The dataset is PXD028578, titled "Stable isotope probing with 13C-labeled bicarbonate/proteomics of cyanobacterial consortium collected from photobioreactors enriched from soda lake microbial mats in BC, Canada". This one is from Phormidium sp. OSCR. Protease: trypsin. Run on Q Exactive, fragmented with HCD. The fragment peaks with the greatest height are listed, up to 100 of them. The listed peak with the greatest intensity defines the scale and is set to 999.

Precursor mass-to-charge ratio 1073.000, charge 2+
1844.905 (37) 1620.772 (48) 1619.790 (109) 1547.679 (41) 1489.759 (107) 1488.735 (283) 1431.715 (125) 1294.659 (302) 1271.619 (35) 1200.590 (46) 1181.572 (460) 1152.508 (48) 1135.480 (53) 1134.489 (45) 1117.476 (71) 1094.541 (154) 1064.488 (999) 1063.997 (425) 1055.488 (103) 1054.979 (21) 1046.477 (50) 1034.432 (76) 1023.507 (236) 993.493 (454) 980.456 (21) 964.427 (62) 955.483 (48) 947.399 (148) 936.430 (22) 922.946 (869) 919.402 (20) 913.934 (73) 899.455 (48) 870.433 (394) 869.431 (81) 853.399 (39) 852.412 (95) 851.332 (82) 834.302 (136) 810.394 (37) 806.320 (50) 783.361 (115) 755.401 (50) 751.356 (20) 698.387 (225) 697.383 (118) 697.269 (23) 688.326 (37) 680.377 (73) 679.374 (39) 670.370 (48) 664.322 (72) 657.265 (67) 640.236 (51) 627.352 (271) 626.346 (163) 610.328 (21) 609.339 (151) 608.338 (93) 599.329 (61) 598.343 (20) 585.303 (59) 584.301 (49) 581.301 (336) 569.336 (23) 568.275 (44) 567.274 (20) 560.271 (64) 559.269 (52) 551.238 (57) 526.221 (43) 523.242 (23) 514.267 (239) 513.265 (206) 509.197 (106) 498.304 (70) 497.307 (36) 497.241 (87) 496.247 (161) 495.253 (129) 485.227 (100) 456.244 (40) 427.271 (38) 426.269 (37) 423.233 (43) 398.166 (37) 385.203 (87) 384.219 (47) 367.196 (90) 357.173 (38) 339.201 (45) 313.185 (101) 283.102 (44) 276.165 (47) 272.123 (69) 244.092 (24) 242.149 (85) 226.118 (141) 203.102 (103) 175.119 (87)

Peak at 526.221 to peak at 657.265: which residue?
The gap equals 131.044 and corresponds to methionine (M), which has a residue mass of 131.040.

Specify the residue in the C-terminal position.
The residue is arginine (R).

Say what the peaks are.
  175.119 y1+
  276.165 y2+
  423.233 y3+
  581.301 y5+
  783.361 y7+
  993.493 y9+
  1094.541 y10+
  1181.572 y11+
  1294.659 y12+
  1431.715 y13+
  1488.735 y14+
  1619.790 y15+
  810.394 y15++
  1844.905 y17+
  922.946 y17++
  980.456 y18++
  398.166 b4+
  526.221 b5+
  657.265 b6+
  964.427 b9+
  1152.508 b11+
  913.934 y17-H2O++
  283.102 b3-H2O+
  509.197 b5-NH3+
  640.236 b6-NH3+
  947.399 b9-NH3+
  1034.432 b10-NH3+
  1134.489 b11-H2O+
  1135.480 b11-NH3+
  1547.679 b15-NH3+
  936.430 a9+
  1063.997 parent-H2O++
  1064.488 parent-NH3++
  226.118 PQ internal
  551.238 PQMGH internal
  664.322 PQMGHL internal

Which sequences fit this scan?
  QGDPQMGHLSTPISDSAFTR (probable)

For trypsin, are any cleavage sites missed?
The peptide contains none.

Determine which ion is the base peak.
The ion parent-NH3++ gives the peak at m/z 1064.488; it corresponds to the whole peptide after loss of ammonia.